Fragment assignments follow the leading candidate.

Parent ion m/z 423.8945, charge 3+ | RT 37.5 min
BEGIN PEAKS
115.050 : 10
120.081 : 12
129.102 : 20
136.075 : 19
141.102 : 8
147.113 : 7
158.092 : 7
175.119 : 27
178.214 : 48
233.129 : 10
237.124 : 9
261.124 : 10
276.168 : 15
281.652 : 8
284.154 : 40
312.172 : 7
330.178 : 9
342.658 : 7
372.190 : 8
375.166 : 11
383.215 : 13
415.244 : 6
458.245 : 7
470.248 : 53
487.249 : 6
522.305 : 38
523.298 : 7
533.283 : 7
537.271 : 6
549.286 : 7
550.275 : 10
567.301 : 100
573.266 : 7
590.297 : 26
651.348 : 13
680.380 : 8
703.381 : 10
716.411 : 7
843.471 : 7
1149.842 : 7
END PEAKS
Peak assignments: 175.12: y1+ | 383.22: y3+ | 470.25: y4+ | 567.30: y5+ | 284.15: y5++ | 680.38: y6+ | 330.18: b2+ | 590.30: b4+ | 703.38: b5+ | 158.09: y1-NH3+ | 549.29: y5-H2O+ | 550.28: y5-NH3+ | 573.27: b4-NH3+ | 233.13: int(PY-CO) | 261.12: int(PY) | 136.08: imm. Y
What it could be:
1) K(gg)SPYLPSAHR, probability 99%
Modifications: a diglycine remnant of ubiquitin on K1 | Elemental formula: C56H88N18O16 | Precursor mass error: -0.7 ppm | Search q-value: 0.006 | Neutral mass: 1268.662 Da | Order taken from the database: K1-S2, P3-Y4, A8-H9

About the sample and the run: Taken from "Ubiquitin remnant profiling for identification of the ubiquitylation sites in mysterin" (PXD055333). The origin of the sample is Homo sapiens. The sample: strain: HEK293T; material: cells; extract: K-ε-GG ubiquitin remnant peptide enrichment. The protease used was trypsin. MS/MS on Orbitrap Fusion Lumos, fragmentation by HCD.